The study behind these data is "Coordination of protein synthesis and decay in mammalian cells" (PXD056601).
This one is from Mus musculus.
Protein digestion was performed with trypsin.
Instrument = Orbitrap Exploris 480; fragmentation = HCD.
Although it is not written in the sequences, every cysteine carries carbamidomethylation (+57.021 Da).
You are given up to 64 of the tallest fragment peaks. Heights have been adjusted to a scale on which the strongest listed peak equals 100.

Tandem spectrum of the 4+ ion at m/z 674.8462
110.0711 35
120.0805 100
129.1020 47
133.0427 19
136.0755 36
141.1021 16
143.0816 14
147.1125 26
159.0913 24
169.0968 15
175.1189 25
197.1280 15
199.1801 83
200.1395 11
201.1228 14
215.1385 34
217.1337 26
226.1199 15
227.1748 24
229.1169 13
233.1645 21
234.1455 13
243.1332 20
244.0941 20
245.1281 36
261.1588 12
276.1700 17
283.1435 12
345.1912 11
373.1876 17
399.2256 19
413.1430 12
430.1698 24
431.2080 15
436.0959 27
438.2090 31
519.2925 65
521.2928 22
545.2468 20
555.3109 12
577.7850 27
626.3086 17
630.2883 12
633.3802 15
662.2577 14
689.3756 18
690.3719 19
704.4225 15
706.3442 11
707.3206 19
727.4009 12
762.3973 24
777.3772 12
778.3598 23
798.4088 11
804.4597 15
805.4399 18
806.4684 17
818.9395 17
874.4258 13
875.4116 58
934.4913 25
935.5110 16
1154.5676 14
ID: LICCDILDVLDKHLIPAAN(+0.98)TGESK
Conf.: moderate, 80%
Next best: -
Observed mass: 2695.356 Da
Peak annotations:
y1 147.11
y2 234.15
y7 707.32
y8 778.36
y9 875.41
y9^2 438.21
b2 227.17
b5 662.26
b13^2 798.41
y1-H2O 129.10
a2 199.18
CCD internal 436.10
H immonium 110.07
C(cam) immonium 133.04